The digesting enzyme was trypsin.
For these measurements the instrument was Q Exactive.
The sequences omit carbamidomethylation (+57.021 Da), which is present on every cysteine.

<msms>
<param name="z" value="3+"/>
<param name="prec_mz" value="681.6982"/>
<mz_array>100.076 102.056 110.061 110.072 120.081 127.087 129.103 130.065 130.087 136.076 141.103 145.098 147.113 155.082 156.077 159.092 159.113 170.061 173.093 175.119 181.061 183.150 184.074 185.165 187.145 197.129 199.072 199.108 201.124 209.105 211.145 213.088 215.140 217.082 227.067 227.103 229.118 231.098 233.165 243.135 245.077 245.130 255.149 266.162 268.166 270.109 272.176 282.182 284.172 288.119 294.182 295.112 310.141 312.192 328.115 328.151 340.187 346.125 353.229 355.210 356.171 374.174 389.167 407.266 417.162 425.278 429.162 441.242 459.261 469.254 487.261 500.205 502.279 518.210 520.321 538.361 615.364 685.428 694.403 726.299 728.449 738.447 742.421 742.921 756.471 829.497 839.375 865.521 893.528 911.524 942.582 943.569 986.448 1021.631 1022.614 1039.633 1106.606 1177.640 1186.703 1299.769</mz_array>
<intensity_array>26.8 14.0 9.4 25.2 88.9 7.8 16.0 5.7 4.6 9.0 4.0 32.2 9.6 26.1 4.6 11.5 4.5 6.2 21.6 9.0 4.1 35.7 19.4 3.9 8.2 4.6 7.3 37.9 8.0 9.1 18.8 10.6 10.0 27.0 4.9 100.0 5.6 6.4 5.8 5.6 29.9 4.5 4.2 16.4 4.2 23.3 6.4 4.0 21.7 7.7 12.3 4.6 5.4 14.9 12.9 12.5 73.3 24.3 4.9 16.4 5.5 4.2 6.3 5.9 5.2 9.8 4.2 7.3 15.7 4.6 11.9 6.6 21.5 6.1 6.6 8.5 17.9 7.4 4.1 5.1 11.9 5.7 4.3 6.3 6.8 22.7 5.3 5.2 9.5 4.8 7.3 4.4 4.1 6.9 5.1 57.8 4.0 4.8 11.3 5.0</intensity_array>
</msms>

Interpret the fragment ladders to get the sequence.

A precursor at m/z 681.6982 with charge 3+ means a neutral mass of 2042.073 Da.

y series, C-terminal end first, starting from the mass of water plus a proton (19.018):
y1 147.113: +128.095 = K
y2 284.172: +137.059 = H
y3 355.210: +71.038 = A
y4 502.279: +147.069 = F
y5 615.364: +113.085 = L/I
y6 728.449: +113.085 = L/I
y7 829.497: +101.048 = T
y8 942.582: +113.085 = L/I
y9 1039.633: +97.051 = P
y10 1186.703: +147.070 = F
MH+ exceeds the last y ion by 856.38, corresponding to a stretch of undetermined residues

Here is the b series, read from the N-terminus and starting from a proton (1.007):
b2 173.093: +172.086 = a gap consistent with A + T
b3 288.119: +115.026 = D
b4 417.162: +129.043 = E
b5 518.210: +101.048 = T

From b 518.210, y 1186.703 and the neutral mass: 339.17 = a stretch of undetermined residues

Partial sequence: [172.086 Da]DET[339.17 Da]FPLTLLFAHK. L = Leu or Ile.

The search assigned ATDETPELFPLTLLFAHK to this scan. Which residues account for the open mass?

AT accounts for the 172.086 gap (calc. 172.085).
PEL accounts for the 339.17 gap (calc. 339.179).
The whole peptide comes to 2042.072 Da, against 2042.073 measured.

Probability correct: 0.99
Annotated peaks: 147.113 y1; 284.172 y2; 355.210 y3; 502.279 y4; 615.364 y5; 728.449 y6; 829.497 y7; 942.582 y8; 1039.633 y9; 520.321 y9++; 1186.703 y10; 173.093 b2; 288.119 b3; 417.162 b4; 518.210 b5; 129.103 y1-H2O; 130.087 y1-NH3; 266.162 y2-H2O; 1021.631 y9-H2O; 1022.614 y9-NH3; 155.082 b2-H2O; 270.109 b3-H2O; 500.205 b5-H2O; 726.299 b7-H2O; 839.375 b8-H2O; 986.448 b9-H2O; 145.098 a2; 389.167 a4; 294.182 PLT-H2O internal; 310.141 ETP-H2O internal; 312.192 PLT internal; 328.115 TDE-H2O internal; 328.151 ETP internal; 340.187 PEL internal; 346.125 TDE internal; 356.171 FAH internal; 425.278 PLTL internal; 459.261 FPLT internal; 469.254 LFAH internal; 538.361 PLTLL internal; 685.428 PLTLLF internal; 102.056 imm(E); 110.072 imm(H); 120.081 imm(F)